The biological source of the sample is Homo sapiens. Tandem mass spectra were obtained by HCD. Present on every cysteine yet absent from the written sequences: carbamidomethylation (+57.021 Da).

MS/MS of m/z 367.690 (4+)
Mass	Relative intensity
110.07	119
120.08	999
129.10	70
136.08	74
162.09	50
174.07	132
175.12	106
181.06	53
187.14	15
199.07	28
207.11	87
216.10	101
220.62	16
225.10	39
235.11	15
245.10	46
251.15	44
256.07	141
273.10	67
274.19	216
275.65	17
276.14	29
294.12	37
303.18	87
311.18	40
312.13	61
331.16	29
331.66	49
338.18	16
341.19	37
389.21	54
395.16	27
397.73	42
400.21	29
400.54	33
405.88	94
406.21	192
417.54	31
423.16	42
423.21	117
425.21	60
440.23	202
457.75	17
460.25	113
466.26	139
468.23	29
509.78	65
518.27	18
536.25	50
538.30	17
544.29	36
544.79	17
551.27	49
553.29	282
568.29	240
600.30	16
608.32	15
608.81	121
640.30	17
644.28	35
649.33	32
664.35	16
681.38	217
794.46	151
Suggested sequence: FSQSSHLIQHQR
Assignment confidence: almost certain
Other contenders: nothing close
Formula: C63H98N22O19; Bond coverage: 10 of 11; Order taken from the database: F1-S2
Peak annotations: 110.07 -> imm(H), 120.08 -> imm(F), 175.12 -> y1, 207.11 -> a2, 216.10 -> int(SQ), 220.62 -> y3(2+), 225.10 -> int(SH), 235.11 -> b2, 251.15 -> int(HL), 276.14 -> y4-NH3(2+), 294.12 -> int(SSH-H2O), 303.18 -> y2, 311.18 -> y7(3+), 312.13 -> int(SSH), 338.18 -> int(SHL), 341.19 -> y5(2+), 397.73 -> y6(2+), 425.21 -> int(SSHL), 440.23 -> y3, 457.75 -> y7-NH3(2+), 466.26 -> y7(2+), 509.78 -> y8(2+), 544.29 -> y9-H2O(2+), 544.79 -> y9-NH3(2+), 551.27 -> y4-NH3, 553.29 -> y9(2+), 568.29 -> y4, 608.32 -> y10-H2O(2+), 608.81 -> y10-NH3(2+), 664.35 -> y5-NH3, 681.38 -> y5, 794.46 -> y6